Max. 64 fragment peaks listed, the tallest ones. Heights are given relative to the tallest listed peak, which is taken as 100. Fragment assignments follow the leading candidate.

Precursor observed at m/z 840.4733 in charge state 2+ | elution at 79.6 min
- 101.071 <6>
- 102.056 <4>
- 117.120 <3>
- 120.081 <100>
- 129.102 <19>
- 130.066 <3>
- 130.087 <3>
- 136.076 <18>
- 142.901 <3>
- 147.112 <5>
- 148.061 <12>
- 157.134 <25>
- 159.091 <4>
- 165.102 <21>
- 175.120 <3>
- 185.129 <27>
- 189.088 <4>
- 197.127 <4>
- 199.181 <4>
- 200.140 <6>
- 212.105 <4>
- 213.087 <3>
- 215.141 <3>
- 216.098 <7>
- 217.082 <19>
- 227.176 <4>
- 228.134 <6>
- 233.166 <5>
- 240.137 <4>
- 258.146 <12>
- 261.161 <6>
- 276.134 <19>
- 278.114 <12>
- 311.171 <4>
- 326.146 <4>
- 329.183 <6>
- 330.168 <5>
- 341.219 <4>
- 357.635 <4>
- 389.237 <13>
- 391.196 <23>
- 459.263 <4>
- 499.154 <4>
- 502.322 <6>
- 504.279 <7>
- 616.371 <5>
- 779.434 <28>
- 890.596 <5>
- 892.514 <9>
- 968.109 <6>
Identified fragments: y1+ +K = 147.112, y3+ +LE = 389.237, y4+ +L = 502.322, y5+ +N = 616.371, y6+ +Y = 779.434, y7+ +I = 892.514, b2+ +AL = 185.129, y1-H2O+ = 129.102, y1-NH3+ = 130.087, y2-H2O+ = 258.146, a2+ = 157.134, internal LI-CO = 199.181, internal NL-CO = 200.140, internal TN = 216.098, internal LI = 227.176, internal NL = 228.134, internal LF-CO = 233.166, internal LF = 261.161, internal FQ = 276.134, internal YN = 278.114, internal TNL-H2O = 311.171, internal TNL = 329.183, internal NLI = 341.219, internal IYN = 391.196, internal NLIY = 504.279, imm Q = 101.071, imm E = 102.056, imm F = 120.081, imm Y = 136.076
Suggested sequence: ALFQTNLIYNLLEK - high, 99%
Calculated monoisotopic mass: 1678.9294 Da | Precursor mass error: +1.6 ppm | Matched intensity: 76% | Bond coverage: 7 of 13 | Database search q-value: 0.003 | Source protein: Leucyl-cystinyl aminopeptidase (Lnpep, Q8C129) | Position in protein: 768-781 | Observed mass: 1678.932 Da

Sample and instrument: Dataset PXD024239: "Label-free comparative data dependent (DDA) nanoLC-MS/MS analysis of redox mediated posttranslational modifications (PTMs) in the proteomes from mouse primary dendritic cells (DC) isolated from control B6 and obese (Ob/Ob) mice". The sample was taken from Mus musculus. Proteins were proteolysed with trypsin. MS instrument: Q Exactive HF.